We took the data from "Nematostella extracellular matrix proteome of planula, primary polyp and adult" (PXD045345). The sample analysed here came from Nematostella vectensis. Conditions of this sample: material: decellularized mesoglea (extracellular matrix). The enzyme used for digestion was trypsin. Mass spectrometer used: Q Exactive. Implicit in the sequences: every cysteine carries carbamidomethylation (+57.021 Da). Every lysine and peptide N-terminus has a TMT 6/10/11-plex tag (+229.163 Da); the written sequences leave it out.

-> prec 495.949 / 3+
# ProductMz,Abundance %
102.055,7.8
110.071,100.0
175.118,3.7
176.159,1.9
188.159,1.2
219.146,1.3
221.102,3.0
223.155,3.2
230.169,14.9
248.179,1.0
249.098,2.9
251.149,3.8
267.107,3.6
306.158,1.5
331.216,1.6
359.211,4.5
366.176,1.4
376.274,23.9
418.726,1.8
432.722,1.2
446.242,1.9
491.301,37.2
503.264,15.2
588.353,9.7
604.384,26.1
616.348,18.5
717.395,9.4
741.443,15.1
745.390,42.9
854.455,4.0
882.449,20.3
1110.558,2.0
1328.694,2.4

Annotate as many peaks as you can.
376.27 -> y1 +K, 491.30 -> y2 +D, 604.38 -> y3 +L, 741.44 -> y4 +H, 359.21 -> b1 +E, 446.24 -> b2 +S, 503.26 -> b3 +G, 616.35 -> b4 +L, 745.39 -> b5 +E, 882.45 -> b6 +H, 1110.56 -> b8 +LD, 432.72 -> b6-18^2, 331.22 -> a1, 588.35 -> a4, 717.40 -> a5, 854.46 -> a6, 223.16 -> internal HL-28, 249.10 -> internal EH-18, 251.15 -> internal HL, 267.11 -> internal EH, 366.18 -> internal HLD, 102.06 -> imm. E, 110.07 -> imm. H, 230.17 -> cleaved tag

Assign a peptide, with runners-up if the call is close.
ESGLEHLDK (99%)

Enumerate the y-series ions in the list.
y1, y2, y3 and y4.

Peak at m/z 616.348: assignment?
The peak at m/z 616.348 is b4: the first 4 residues (ESGL), charge 1+.

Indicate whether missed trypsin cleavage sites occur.
Count: 0.